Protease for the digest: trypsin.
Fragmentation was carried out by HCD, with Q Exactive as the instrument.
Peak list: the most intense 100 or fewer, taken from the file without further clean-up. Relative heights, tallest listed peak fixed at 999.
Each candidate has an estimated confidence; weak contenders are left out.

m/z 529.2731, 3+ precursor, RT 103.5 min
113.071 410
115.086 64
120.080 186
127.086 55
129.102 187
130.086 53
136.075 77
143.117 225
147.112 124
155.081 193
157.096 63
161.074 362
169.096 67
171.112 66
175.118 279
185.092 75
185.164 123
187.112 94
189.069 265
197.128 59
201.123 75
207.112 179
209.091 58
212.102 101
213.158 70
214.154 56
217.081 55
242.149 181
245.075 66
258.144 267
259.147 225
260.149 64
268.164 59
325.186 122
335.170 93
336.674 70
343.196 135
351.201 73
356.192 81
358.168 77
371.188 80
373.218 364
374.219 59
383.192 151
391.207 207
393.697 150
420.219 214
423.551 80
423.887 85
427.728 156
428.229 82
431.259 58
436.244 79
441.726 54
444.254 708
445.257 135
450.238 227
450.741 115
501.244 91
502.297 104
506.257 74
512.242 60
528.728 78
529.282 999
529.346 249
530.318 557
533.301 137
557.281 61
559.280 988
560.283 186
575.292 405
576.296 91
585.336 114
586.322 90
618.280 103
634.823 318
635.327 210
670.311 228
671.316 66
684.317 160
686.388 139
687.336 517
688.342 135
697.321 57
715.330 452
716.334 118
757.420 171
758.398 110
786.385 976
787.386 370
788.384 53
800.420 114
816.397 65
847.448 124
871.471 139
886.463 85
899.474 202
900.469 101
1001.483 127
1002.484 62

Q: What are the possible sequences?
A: SFRPSPNLQDAPTR (almost certain, 99%)

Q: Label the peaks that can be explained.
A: 175.118 -> y1 +R, 373.218 -> y3 +PT, 187.112 -> y3²⁺, 444.254 -> y4 +A, 559.280 -> y5 +D, 687.336 -> y6 +Q, 800.420 -> y7 +L, 506.257 -> y9²⁺ +PN, 391.207 -> b3 +SFR, 575.292 -> b5 +PS, 336.674 -> b6²⁺ +P, 786.385 -> b7 +N, 393.697 -> b7²⁺, 899.474 -> b8 +L, 450.238 -> b8²⁺, 356.192 -> y3-NH3, 670.311 -> y6-NH3, 335.170 -> y6-H2O²⁺, 557.281 -> b5-H2O, 441.726 -> b8-NH3²⁺, 207.112 -> a2, 871.471 -> a8, 157.096 -> internal-PS-CO, 169.096 -> internal-AP, 185.092 -> internal-PS, 212.102 -> internal-PN, 214.154 -> internal-LQ-CO, 242.149 -> internal-LQ, 325.186 -> internal-PNL, 120.080 -> Imm-F, 374.219 -> y3+i, 445.257 -> y4+i, 450.741 -> b8²⁺+i, 560.283 -> y5+i, 576.296 -> b5+i, 671.316 -> y6-NH3+i, 688.342 -> y6+i, 787.386 -> b7+i, 788.384 -> b7+2i

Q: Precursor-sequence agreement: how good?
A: The theoretical value, m/z 529.2742, yields a relative error of -2.1 ppm.

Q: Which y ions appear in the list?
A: y1, y3, y4, y5, y6, y7 and y9.

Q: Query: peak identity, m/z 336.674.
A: The peak at m/z 336.674 is b6²⁺: the first 6 residues (SFRPSP), charge 2+.